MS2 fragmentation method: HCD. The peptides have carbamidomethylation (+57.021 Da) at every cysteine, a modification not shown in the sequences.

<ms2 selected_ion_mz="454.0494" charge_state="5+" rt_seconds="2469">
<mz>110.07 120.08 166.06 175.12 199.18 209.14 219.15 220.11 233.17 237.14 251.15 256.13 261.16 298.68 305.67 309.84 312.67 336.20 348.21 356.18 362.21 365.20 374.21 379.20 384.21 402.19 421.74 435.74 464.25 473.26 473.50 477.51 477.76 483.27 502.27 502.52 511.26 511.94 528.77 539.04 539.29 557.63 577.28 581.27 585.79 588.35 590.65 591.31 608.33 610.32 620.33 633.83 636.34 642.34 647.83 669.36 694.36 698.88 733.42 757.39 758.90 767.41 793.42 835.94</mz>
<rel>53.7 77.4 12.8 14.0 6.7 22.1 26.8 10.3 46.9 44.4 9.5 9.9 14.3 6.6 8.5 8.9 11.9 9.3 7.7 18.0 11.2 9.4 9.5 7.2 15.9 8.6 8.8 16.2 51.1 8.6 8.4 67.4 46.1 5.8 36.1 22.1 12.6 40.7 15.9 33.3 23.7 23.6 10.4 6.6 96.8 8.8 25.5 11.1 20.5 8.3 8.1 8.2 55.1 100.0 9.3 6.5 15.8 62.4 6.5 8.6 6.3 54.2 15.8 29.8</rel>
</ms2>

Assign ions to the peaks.
- 175.12: y1
- 608.33: y5
- 464.25: y7++
- 309.84: y7+++
- 528.77: y8++
- 585.79: y9++
- 642.34: y10++
- 698.88: y11++
- 767.41: y12++
- 511.94: y12+++
- 835.94: y13++
- 557.63: y13+++
- 590.65: y14+++
- 636.34: y15+++
- 669.36: y16+++
- 261.16: b2
- 733.42: b6
- 435.74: b7++
- 591.31: y5-NH3
- 577.28: y9-NH3++
- 633.83: y10-NH3++
- 758.90: y12-NH3++
- 233.17: a2
- 209.14: int VH-CO
- 237.14: int VH
- 251.15: int HL
- 336.20: int VHV
- 384.21: int FVH
- 511.26: int HVHH
- 110.07: imm H
- 120.08: imm F

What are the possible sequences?
LFVHVHHLINEYRPHQAR (high)

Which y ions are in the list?
y1, y5, y7, y8, y9, y10, y11, y12, y13, y14, y15 and y16.

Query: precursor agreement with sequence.
Calculation gives m/z 454.0479, hence an error of +3.3 ppm.

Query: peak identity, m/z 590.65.
You are looking at y14+++ at m/z 590.65, which corresponds to the last 14 residues (VHHLINEYRPHQAR), charge 3+.